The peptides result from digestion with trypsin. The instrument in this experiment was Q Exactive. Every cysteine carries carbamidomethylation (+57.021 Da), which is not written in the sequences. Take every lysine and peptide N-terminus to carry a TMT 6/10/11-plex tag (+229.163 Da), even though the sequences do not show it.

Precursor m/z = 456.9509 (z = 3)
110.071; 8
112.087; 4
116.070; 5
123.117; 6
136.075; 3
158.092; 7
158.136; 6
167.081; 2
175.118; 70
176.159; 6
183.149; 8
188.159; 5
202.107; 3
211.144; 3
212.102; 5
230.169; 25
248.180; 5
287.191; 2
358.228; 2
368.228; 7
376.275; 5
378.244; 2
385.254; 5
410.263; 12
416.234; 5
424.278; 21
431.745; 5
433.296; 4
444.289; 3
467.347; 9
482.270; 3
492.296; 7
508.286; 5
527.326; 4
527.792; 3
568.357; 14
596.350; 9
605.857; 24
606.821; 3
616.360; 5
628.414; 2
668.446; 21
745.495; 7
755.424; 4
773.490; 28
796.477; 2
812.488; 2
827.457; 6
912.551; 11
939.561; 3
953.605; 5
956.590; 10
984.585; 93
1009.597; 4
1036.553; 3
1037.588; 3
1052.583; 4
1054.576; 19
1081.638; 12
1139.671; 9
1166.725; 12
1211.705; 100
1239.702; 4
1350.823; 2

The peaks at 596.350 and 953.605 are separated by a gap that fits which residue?
A difference of 357.255 is observed; it matches lysine (K) with a TMT 6/10/11-plex tag, residue mass 357.258.

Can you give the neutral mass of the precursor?
The value is 1367.831 Da, the product of (m/z − 1.00728) and 3.

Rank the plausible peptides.
GEKPNPIR (98%)

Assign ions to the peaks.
[(175.118, "y1 +R"), (385.254, "y3 +PI"), (596.350, "y5 +PN"), (953.605, "y6 +K"), (287.191, "b1 +G"), (416.234, "b2 +E"), (773.490, "b3 +K"), (984.585, "b5 +PN"), (1081.638, "b6 +P"), (158.092, "y1-NH3"), (368.228, "y3-NH3"), (482.270, "y4-NH3"), (378.244, "b3-H2O^2"), (745.495, "a3"), (956.590, "a5"), (112.087, "imm. R-NH3"), (230.169, "intact tag")]

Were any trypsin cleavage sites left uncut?
No missed cleavages.

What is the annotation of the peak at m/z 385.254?
Ion y3 is the peak at m/z 385.254: the last 3 residues (PIR), charge 1+.

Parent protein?
SGNH hydrolase-type esterase domain-containing protein (NEMVEDRAFT_v1g200840, A7RR23), residues 139 to 146.

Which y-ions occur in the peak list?
y1, y3, y5 and y6.